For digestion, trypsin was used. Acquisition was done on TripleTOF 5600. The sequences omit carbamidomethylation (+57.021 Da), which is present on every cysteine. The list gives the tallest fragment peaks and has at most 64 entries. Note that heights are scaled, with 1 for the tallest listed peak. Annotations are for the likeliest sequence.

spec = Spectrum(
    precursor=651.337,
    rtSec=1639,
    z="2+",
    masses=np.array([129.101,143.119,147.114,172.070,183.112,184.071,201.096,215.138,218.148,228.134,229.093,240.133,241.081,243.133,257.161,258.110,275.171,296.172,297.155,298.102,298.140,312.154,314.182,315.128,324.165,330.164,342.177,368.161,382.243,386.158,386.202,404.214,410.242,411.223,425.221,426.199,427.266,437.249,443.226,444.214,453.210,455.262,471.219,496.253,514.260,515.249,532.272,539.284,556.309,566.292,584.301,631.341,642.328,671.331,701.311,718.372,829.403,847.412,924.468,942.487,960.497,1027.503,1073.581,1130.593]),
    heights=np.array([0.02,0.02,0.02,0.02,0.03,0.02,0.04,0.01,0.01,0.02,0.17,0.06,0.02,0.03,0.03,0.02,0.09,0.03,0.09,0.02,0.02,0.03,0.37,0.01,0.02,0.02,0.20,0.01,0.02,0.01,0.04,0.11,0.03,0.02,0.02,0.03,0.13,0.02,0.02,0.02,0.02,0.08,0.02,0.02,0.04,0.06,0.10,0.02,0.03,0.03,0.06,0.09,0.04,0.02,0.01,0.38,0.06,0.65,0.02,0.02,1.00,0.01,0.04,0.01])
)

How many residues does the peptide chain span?
14 residues long.

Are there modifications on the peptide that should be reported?
Modifications to report: none.

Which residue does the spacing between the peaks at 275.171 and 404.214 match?
A residue mass of 129.043, that of glutamate (E), matches the observed gap of 129.043.

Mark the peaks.
147.11 y(1) +K
218.15 y(2) +A
275.17 y(3) +G
404.21 y(4) +E
532.27 y(5) +Q
631.34 y(6) +V
718.37 y(7) +S
847.41 y(8) +E
960.50 y(9) +L
1073.58 y(10) +I
1130.59 y(11) +G
172.07 b(3) +GGG
229.09 b(4) +G
342.18 b(5) +I
455.26 b(6) +L
584.30 b(7) +E
671.33 b(8) +S
1027.50 b(11) +VQE
129.10 y(1)-H2O
257.16 y(3)-H2O
386.20 y(4)-H2O
514.26 y(5)-H2O
515.25 y(5)-NH3
829.40 y(8)-H2O
942.49 y(9)-H2O
324.17 b(5)-H2O
437.25 b(6)-H2O
566.29 b(7)-H2O
201.10 a(4)
314.18 a(5)
427.27 a(6)
556.31 a(7)
642.33 precursor-H2O(2+)
215.14 int LE-CO
228.13 int VQ
243.13 int LE
258.11 int QE
312.15 int LES-H2O
315.13 int QEG
330.16 int LES

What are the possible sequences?
GGGGILESVQEGAK
Confidence: confident, 99%
Next best: none in contention

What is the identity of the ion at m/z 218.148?
At m/z 218.148 the ion is y(2), which denotes the last 2 residues (AK), charge 1+.

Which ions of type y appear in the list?
y1, y2, y3, y4, y5, y6, y7, y8, y9, y10 and y11.

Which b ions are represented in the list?
b3, b4, b5, b6, b7, b8 and b11.

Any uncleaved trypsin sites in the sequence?
None were missed.